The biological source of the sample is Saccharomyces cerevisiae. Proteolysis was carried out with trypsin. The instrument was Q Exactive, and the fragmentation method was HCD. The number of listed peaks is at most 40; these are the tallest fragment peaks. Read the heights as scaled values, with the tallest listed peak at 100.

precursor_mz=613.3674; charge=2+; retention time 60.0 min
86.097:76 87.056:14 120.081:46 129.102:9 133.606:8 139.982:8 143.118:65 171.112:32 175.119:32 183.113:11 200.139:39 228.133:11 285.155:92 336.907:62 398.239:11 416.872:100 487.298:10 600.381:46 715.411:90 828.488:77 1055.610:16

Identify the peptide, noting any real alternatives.
GINLIDLQALR
Match confidence: high, 99%

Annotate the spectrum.
175.12 (y1), 487.30 (y4), 600.38 (y5), 715.41 (y6), 828.49 (y7), 1055.61 (y9), 171.11 (b2), 285.16 (b3), 398.24 (b4), 143.12 (a2), 200.14 (internal IN-CO), 228.13 (internal IN), 86.10 (Imm-L/I), 87.06 (Imm-N)

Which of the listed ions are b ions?
b2, b3 and b4.

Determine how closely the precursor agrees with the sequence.
Calculated m/z 613.3668 implies an error of +1.0 ppm.